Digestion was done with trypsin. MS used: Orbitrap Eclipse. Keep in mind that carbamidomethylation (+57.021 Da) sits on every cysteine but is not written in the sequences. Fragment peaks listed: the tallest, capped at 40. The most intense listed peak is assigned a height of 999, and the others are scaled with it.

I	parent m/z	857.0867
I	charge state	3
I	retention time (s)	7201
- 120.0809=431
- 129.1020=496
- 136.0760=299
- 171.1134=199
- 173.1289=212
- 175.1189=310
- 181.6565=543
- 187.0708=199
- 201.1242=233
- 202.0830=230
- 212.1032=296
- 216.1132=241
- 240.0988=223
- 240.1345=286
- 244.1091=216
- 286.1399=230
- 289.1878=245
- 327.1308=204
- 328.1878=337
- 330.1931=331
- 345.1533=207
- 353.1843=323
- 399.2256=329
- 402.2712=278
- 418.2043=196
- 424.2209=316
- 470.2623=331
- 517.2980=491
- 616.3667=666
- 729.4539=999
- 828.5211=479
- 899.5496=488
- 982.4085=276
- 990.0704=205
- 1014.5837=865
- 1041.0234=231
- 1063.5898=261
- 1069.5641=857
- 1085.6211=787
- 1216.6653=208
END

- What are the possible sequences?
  {"GWTTCNYVVASNMADAVLVDLAAK": 0.99}

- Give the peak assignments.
  y1-H2O = 129.10; Imm-Y = 136.08; internal VA = 171.11; internal AD = 187.07; y2-NH3 = 201.12; internal SN = 202.08; a2 = 216.11; b2 = 244.11; internal DAV = 286.14; y3 = 289.19; internal LVD = 328.19; b3 = 345.15; internal DAVL = 399.23; y4 = 402.27; y5 = 517.30; y6 = 616.37; y7 = 729.45; y8 = 828.52; y9 = 899.55; b8 = 982.41; y10 = 1014.58; y11 = 1085.62; y12 = 1216.67

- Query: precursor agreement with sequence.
  theoretical_mz=857.0857; error=+1.2 ppm.

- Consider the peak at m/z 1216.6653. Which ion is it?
  The peak at m/z 1216.6653 comes from y12, that is, the last 12 residues (MADAVLVDLAAK), charge 1+.

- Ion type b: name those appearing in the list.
  b2, b3 and b8.